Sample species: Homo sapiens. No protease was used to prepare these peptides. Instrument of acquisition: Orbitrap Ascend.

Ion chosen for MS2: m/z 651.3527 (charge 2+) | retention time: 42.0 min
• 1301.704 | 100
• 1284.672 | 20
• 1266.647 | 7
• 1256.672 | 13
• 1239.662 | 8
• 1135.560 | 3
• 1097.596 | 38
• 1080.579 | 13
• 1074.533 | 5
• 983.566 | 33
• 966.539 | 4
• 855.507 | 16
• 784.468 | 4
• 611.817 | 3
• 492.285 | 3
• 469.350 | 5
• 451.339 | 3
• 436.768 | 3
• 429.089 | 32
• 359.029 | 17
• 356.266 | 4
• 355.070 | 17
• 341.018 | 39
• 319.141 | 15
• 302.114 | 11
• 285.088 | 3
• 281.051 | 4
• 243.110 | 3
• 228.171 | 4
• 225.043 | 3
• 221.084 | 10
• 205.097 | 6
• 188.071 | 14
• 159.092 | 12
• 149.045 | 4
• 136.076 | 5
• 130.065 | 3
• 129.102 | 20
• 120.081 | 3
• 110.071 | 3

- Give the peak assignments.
  205.097,y1
319.141,y2
1074.533,y9
228.171,b2
356.266,b3
469.350,b4
784.468,b7
855.507,b8
983.566,b9
492.285,b9++
302.114,y2-NH3
451.339,b4-H2O
966.539,b9-NH3
1080.579,b10-NH3
1301.704,prec
159.092,imm W

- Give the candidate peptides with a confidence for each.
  {"KVKLSNNAQNW": "secure"}

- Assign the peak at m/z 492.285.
  What appears at m/z 492.285 is b9++, namely the first 9 residues (KVKLSNNAQ), charge 2+.